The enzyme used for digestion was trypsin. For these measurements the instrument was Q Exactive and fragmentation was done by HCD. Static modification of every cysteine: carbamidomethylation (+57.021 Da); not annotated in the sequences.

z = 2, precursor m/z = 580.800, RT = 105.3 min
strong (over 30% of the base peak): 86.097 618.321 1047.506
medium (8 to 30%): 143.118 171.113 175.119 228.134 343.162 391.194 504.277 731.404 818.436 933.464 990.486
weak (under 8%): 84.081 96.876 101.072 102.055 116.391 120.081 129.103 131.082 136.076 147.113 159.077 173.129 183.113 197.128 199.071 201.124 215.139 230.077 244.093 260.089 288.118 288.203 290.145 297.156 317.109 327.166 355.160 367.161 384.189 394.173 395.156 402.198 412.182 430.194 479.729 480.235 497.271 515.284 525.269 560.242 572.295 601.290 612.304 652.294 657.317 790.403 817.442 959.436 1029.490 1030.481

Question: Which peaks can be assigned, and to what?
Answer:
mz,ion
175.12,y1
290.15,y2
391.19,y3
504.28,y4
618.32,y5
731.40,y6
818.44,y7
933.46,y8
990.49,y9
1047.51,y10
171.11,b2
228.13,b3
343.16,b4
430.19,b5
657.32,b7
601.29,y5-17
1029.49,y10-18
1030.48,y10-17
412.18,b5-18
525.27,b6-18
143.12,a2
402.20,a5
173.13,int. SI-28
183.11,int. SI-18
197.13,int. IT-18
201.12,int. SI
215.14,int. IT
230.08,int. GGD
260.09,int. GDS
317.11,int. GGDS
86.10,Imm-L/I

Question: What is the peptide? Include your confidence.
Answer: LGGDSINITDR
Estimated confidence: near certain

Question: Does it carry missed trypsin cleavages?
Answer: No missed cleavages.

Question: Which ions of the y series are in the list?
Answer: y1, y2, y3, y4, y5, y6, y7, y8, y9 and y10.

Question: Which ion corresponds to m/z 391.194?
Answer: At m/z 391.194: y3, corresponding to the last 3 residues (TDR), charge 1+.